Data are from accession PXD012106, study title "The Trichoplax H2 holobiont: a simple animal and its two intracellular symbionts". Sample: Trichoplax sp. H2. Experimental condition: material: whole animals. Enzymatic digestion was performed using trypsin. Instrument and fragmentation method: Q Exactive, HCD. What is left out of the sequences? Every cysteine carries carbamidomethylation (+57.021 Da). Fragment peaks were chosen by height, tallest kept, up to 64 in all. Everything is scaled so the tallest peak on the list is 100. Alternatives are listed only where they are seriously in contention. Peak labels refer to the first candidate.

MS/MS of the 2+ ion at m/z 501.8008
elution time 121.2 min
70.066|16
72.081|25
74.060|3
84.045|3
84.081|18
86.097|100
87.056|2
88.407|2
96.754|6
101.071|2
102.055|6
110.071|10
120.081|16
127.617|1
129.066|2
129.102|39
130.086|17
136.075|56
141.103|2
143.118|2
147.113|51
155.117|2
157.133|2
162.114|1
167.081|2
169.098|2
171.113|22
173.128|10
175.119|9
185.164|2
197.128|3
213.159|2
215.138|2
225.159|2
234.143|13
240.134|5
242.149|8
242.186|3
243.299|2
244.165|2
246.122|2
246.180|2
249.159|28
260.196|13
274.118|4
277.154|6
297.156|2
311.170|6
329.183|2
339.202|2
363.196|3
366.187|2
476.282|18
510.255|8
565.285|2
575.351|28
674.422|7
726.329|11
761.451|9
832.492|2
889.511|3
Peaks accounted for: immonium L/I at 86.097, y5 at 575.351, immonium V at 72.081, b2 at 171.113, y4 at 476.282, y1 at 175.119, y7 at 761.451, b3 at 242.149, y6 at 674.422, b4-H2O at 311.170, y9 at 889.511, y3 at 363.196, immonium T at 74.060, a2 at 143.118, y8 at 832.492, b4 at 329.183
Call: LGASVVITSR
Certainty: very strong
Modified residues: none | Formula: C43H79N13O14 | Theoretical neutral mass: 1001.5869 Da | Mass error: +0.1 ppm | Intensity explained: 39% | Bonds covered: 8 of 9 | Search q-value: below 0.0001 | Source protein: 2,4-dienoyl-CoA reductase (TRIADDRAFT_63390, B3S7E9) | Residues: 32-41 | Neutral mass: 1001.587 Da